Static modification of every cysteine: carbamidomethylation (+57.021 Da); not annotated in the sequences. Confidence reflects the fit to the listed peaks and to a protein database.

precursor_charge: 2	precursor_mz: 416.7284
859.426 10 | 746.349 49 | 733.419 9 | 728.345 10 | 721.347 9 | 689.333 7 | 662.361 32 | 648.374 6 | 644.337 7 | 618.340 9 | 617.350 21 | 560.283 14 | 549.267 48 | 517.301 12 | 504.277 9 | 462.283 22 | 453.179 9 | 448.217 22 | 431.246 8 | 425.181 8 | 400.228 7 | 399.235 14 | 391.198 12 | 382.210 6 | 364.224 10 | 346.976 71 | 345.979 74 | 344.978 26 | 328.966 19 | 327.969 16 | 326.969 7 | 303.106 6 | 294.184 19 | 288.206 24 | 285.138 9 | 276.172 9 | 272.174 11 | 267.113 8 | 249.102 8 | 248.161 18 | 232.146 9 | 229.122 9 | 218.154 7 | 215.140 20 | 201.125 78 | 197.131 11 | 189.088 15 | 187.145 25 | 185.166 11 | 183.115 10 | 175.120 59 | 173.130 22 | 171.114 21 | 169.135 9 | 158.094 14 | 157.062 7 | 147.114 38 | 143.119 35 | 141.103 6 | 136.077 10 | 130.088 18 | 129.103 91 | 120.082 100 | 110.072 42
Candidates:
- VTQLTDR, probability 60%
Precursor neutral mass: 831.442 Da
Peak assignments: 158.094 y1-NH3; 173.130 a2; 175.120 y1; 183.115 b2-H2O; 201.125 b2; 391.198 y3; 504.277 y4

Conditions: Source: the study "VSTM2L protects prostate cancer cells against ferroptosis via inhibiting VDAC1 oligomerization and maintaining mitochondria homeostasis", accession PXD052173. The sample was obtained from Homo sapiens. Experimental condition: strain: LNCaP; material: cells; health: prostate cancer; genotype: overexpression of Flag-VDAC1; treatment: anti-Flag pull-down of VDAC1; extract: anti-Flag immunoprecipitate, gel bands. Peptides were produced with trypsin as the protease. Instrument and fragmentation method: Q Exactive HF, HCD.